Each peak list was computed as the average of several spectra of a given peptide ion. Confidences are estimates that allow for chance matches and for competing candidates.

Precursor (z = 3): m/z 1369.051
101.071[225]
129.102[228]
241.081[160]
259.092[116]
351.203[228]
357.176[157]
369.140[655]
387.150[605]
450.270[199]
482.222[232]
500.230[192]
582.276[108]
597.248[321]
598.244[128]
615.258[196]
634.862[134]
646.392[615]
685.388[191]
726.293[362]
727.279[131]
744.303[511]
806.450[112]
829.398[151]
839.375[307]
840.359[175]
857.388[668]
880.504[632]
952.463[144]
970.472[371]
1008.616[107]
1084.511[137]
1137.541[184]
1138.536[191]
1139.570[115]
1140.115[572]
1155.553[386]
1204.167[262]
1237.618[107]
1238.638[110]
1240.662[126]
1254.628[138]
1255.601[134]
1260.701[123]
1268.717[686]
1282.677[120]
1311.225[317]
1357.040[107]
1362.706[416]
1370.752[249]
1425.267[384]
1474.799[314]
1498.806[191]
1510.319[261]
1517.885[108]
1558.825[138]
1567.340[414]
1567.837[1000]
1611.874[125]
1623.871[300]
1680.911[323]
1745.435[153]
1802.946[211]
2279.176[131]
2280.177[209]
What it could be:
1. EEQLDELLNAVDITLKPEQIAELETPYKPHPVTGFK, probability 90%
Modifications: none; Formula: C186H294N44O60; Calculated mass: 4104.1307 Da; Cleavages seen: 11 of 35
Assignments:
immonium Q: 101.071
y1-H2O: 129.102
b2-H2O: 241.081
b2: 259.092
y3: 351.203
int(QLD): 357.176
b3-H2O: 369.140
b3: 387.150
b4-H2O: 482.222
b4: 500.230
b5-H2O: 597.248
b5-H2O+i: 598.244
b5: 615.258
b6-H2O: 726.293
b6-NH3: 727.279
b6: 744.303
a7: 829.398
b7-H2O: 839.375
b7-NH3: 840.359
b7: 857.388
b8-H2O: 952.463
b8: 970.472
b9: 1084.511
b10-H2O: 1137.541
b10-NH3: 1138.536
b10: 1155.553
b11: 1254.628

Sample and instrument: The sample under study is from Escherichia coli. Ion dissociation was performed by HCD.